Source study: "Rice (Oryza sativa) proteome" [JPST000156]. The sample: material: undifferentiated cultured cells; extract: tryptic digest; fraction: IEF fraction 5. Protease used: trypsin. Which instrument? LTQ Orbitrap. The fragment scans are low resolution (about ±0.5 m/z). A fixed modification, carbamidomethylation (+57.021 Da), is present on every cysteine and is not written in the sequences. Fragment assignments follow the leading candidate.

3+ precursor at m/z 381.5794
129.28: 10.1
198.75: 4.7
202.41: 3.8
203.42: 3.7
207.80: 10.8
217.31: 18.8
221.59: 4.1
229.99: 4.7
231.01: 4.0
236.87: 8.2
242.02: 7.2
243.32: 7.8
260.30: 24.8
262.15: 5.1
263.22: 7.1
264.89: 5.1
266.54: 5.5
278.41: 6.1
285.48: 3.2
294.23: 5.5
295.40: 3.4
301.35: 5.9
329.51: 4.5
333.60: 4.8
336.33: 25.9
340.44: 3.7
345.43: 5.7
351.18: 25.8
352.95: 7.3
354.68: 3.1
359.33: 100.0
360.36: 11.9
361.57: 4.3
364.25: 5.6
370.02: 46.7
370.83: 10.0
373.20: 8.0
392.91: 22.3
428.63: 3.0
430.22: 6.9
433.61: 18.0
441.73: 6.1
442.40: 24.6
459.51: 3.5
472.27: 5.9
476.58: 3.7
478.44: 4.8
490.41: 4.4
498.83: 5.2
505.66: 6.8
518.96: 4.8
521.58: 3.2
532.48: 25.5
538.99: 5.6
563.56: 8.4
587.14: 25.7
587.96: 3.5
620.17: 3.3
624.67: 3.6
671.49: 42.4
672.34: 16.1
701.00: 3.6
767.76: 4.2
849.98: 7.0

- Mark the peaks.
  236.87 -> y4 2+ | 260.30 -> y2 | 294.23 -> y5 2+ | 301.35 -> a3 | 336.33 -> b6 2+ | 351.18 -> y6 2+ | 359.33 -> y3 | 360.36 -> y3 isotope | 392.91 -> b7 2+ | 433.61 -> b8-H2O 2+ | 442.40 -> b4 or b8 2+ | 671.49 -> b6 | 672.34 -> b6 isotope

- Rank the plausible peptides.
  KISINDLVIK (0.99)

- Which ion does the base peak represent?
  The ion y3 gives the peak at m/z 359.33; it corresponds to the last 3 residues (VIK), charge 1+.

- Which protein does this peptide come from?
  Acetyltransferase component of pyruvate dehydrogenase complex (P0644B06.24-2, Q0DFA4), residues 376 to 385 (not unique: other genes encoding it, 4).

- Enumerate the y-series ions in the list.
  y2, y3, y4, y5 and y6.